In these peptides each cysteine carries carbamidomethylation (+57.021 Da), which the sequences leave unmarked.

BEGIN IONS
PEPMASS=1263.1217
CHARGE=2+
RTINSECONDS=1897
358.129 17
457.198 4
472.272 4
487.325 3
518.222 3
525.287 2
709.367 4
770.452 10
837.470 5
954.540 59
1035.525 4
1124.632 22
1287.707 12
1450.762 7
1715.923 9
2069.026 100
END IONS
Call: NQDVPQEYTYYGIPSPWLQVK [fairly confident, 90%]
Modifications: none; Precursor error: +0.6 ppm; Measured neutral mass: 2524.229 Da; Order not fixed by the main ion series: N1-D3, P5-T9, G12-I13, P14-S15, P16-W17, L18-K21
Identified fragments:
m/z 358.129: b3
m/z 457.198: b4
m/z 487.325: y4
m/z 518.222: int. PQEY
m/z 709.367: int. PSPWLQ
m/z 770.452: y6
m/z 954.540: y8
m/z 1124.632: y10
m/z 1287.707: y11
m/z 1450.762: y12
m/z 2069.026: y17

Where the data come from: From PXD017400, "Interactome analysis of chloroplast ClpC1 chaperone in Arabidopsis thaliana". In terms of species, the sample is from Arabidopsis thaliana. Experimental condition: material: rosette leaf, StrepTactin affinity eluate. Digest: trypsin. Data were collected on Q Exactive.